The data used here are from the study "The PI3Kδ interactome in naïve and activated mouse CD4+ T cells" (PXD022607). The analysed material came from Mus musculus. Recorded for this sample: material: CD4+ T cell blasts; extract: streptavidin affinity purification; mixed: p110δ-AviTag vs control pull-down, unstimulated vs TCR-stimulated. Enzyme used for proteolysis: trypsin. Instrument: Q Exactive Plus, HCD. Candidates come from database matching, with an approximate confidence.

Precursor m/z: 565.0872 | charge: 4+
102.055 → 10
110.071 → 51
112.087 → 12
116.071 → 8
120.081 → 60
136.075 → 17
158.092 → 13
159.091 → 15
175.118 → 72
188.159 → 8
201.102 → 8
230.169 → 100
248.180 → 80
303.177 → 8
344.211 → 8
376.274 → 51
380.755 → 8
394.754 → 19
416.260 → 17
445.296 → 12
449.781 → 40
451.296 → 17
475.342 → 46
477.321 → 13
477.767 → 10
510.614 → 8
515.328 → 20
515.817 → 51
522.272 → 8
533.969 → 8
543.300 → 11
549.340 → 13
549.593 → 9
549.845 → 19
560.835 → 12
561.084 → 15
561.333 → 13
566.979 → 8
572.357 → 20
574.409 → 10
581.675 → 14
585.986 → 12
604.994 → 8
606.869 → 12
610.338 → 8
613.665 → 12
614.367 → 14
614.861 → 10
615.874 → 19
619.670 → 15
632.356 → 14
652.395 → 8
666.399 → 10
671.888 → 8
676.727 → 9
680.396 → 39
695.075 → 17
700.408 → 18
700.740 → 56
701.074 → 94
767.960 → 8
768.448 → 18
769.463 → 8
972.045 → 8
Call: (+229.16)-NSK(+229.16)IEISELNRVIQR
Estimated probability: 99%
Modified residues: a TMT 6/10/11-plex tag on the N-terminus and a TMT 6/10/11-plex tag on K3
Chemical formula: C92[13C]8H175N27[15N]2O29
Calculated monoisotopic mass: 2256.3320 Da
Backbone bonds with an ion: 11 of 14
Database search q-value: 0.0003
Protein's organism: Homo sapiens
Stretches of unproven order: S2-K3, L9-R11
Fragment assignments: y1+ +R at 175.118 | y2+ +Q at 303.177 | y3+ +I at 416.260 | y4+ +V at 515.328 | y7++ +LNR at 449.781 | b1+ +(+229.16)-N at 344.211 | b3++ +SK(+229.16) at 394.754 | b4++ +I at 451.296 | b5++ +E at 515.817 | b6++ +I at 572.357 | b7++ +S at 615.874 | b8++ +E at 680.396 | b11+++ +LNR at 581.675 | b13+++ +VI at 652.395 | b14+++ +Q at 695.075 | y1-NH3+ at 158.092 | y6-NH3+ at 768.448 | b7-H2O++ at 606.869 | b8-NH3++ at 671.888 | p-NH3++++ at 560.835 | imm E at 102.055 | imm R-NH3 at 112.087 | tag ion at 230.169 | p-NH3++++ isotope at 561.084 | p-NH3++++ 2nd isotope at 561.333